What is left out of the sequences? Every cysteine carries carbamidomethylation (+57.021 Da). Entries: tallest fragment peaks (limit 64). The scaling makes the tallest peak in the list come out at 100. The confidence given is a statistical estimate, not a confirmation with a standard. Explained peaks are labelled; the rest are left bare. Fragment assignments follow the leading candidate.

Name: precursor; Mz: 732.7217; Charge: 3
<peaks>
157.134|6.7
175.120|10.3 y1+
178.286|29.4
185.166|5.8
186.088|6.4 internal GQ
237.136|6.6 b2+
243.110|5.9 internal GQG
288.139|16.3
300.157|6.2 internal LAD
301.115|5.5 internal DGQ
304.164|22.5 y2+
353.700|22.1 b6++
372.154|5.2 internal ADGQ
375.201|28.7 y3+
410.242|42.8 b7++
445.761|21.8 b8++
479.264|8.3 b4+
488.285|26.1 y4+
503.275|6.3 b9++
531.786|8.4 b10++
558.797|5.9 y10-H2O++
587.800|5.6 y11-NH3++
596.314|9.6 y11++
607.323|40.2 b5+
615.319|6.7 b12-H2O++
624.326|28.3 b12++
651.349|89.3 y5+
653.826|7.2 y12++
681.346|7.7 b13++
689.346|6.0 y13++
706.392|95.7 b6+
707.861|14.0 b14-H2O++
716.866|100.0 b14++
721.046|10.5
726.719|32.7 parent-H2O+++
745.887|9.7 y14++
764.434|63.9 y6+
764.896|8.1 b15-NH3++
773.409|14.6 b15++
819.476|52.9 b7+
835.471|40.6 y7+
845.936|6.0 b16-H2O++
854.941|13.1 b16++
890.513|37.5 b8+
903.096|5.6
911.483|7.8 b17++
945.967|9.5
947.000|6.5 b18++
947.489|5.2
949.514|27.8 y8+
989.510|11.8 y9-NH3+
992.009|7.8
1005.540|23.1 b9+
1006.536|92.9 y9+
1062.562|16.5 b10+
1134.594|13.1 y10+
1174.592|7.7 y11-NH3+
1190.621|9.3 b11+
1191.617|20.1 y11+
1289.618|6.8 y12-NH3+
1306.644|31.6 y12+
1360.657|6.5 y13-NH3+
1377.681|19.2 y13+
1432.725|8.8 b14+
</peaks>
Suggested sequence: HVEIQVLADGQGNAIYLAER
ID confidence: 0.99
Chemical formula: C96H154N28O31
Theoretical neutral mass: 2195.1335 Da
Mass error: +4.5 ppm
Share of listed intensity explained: 93%
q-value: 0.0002
From protein: Biotin carboxylase (accC, P24182)
Protein positions: 209-228
Protein's organism: Escherichia coli
Precursor neutral mass: 2195.143 Da

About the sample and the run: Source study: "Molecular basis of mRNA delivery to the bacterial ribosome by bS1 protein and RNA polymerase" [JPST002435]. Taxonomy: Escherichia coli. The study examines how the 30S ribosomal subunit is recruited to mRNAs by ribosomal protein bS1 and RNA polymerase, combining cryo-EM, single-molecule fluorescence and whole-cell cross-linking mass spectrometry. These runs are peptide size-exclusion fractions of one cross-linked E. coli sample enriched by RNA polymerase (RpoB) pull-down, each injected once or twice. Sample conditions: fraction: peptide SEC fraction 8. Cleavage enzyme: trypsin. Spectra were acquired by HCD fragmentation; the instrument was Orbitrap Fusion Lumos.